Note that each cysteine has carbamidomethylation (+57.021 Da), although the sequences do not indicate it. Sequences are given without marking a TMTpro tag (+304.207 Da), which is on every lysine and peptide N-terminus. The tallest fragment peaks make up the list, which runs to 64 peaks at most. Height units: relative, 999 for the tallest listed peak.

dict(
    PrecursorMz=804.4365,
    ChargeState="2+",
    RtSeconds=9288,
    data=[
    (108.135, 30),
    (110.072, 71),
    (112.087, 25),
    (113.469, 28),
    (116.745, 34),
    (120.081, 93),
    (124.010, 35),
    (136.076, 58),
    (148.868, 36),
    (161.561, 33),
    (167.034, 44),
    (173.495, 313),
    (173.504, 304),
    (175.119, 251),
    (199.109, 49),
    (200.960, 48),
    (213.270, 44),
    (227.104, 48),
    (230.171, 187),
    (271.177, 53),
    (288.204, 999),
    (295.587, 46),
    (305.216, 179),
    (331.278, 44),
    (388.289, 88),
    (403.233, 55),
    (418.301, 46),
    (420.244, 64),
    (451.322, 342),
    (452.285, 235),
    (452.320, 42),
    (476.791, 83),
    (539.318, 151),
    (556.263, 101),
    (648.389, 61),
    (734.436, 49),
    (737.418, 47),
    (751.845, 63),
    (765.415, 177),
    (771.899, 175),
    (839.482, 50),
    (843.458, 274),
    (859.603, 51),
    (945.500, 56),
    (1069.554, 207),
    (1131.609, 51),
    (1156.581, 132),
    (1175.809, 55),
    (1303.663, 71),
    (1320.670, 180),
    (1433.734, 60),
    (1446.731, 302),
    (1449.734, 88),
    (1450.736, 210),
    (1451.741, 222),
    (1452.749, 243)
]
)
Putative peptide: FSPEPTLEDIR (0.99)
Modified residues: only the fixed ones
Elemental formula: C66[13C]7H115N15[15N]2O23
Mass error: +3.6 ppm
Matched intensity: 48%
Order taken from the database: P3-E4, P5-E8
Annotation: 112.087 R-NH3 immonium, 120.081 F immonium, 175.119 y1, 199.109 internal-PT, 227.104 internal-PE, 271.177 y2-NH3, 288.204 y2, 305.216 tag ion, 403.233 y3, 452.285 b1, 539.318 b2, 556.263 internal-PTLED, 737.418 a4, 765.415 b4, 843.458 y7, 945.500 b6-H2O, 1069.554 y9, 1156.581 y10, 1320.670 b9, 1433.734 b10

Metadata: Species sampled: Mus musculus. For digestion, trypsin was used. Precursors were fragmented using HCD; instrument: Orbitrap Fusion.